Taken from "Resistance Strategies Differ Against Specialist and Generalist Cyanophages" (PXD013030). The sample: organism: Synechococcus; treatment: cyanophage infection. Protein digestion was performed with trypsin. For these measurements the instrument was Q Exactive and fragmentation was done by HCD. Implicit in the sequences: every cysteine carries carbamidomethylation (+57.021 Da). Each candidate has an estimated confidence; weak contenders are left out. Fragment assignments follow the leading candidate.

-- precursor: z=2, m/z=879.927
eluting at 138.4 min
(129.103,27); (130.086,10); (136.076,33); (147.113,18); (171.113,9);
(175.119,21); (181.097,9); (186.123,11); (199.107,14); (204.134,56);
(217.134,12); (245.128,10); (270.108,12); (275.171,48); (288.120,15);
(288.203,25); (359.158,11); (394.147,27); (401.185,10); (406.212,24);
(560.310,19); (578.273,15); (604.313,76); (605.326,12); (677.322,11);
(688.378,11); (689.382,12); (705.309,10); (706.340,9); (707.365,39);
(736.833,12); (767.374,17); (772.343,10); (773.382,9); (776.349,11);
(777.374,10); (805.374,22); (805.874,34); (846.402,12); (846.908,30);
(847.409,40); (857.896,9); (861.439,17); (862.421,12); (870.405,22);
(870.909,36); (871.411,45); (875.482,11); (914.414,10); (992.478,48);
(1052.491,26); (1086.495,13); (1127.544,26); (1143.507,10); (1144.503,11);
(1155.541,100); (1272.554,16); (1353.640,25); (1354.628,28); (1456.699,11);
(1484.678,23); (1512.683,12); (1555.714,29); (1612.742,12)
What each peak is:
1155.541,b9
604.313,y6
204.134,y2
992.478,b8
275.171,y3
871.411,prec-NH3²⁺
707.365,b5
136.076,immonium Y
1555.714,b13
129.103,y1-H2O
1052.491,y10
1127.544,a9
1353.640,b11
406.212,y4
1484.678,b12
147.113,y1
767.374,y7
861.439,b7
578.273,b9²⁺
199.107,int. PT
217.134,int. FP-CO
1612.742,b14
186.123,y2-H2O
677.322,b11²⁺
245.128,int. FP
401.185,int. PTMA
130.086,y1-NH3
171.113,int. PT-CO
181.097,int. PT-H2O
Best candidate: RFQQFPGMYPTMAGK (99%)
Modified residues: none
Calculated monoisotopic mass: 1757.8382 Da
Bonds covered: 8 of 14
Observed mass: 1757.839 Da
Residues the ladder does not order: R1-F5, P6-G7, P10-T11